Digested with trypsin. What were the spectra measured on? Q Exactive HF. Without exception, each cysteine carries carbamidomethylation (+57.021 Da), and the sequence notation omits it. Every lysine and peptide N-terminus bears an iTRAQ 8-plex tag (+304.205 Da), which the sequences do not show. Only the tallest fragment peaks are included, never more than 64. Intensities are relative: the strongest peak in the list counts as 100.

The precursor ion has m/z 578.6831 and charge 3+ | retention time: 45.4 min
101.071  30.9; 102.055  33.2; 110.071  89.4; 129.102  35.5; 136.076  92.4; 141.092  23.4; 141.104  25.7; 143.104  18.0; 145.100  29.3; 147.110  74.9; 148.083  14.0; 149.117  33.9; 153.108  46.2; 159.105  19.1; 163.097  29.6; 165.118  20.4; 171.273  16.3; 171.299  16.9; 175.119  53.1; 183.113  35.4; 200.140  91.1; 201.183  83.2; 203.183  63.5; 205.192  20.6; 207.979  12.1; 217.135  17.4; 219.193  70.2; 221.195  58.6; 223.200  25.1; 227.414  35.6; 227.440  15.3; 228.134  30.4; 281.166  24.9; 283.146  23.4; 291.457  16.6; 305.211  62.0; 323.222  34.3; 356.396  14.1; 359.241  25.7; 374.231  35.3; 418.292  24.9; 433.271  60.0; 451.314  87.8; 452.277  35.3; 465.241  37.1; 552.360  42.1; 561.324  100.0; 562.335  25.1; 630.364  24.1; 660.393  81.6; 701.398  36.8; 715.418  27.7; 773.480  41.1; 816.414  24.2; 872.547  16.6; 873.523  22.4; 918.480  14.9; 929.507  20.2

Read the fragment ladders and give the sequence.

Precursor (3+) at m/z 578.6831: neutral mass 1733.027 Da.

The y ladder begins at 19.018 (water plus a proton) and is read from the C-terminus:
y1 451.314: +432.296 = K(+304.21)
y2 552.360: +101.046 = T
y3 715.418: +163.058 = Y
Delta mass, final y ion to intact peptide (MH+): 1018.62 = an unresolved gap

b series, N-terminal residue first, counted from a proton (1.007):
b1 433.271: +432.264 = Q with the terminal +304.21
b2 561.324: +128.053 = Q
b3 660.393: +99.069 = V
b4 773.480: +113.087 = L/I
b5 872.547: +99.067 = V

The complement of y 715.418 lies 147.08 from b 872.547: F

Answer: the peptide is QQVLVFYTK, with calculated mass 1733.034 Da. The mass differences alone cannot distinguish L from I.

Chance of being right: 99%
Fragment matches:
ion	m/z
b2	561.324
immonium Y	136.076
y1	451.314
b3	660.393
whole tag	305.211
b1	433.271
y2	552.360
b4	773.480
immonium Q	101.071
y3	715.418
b5	872.547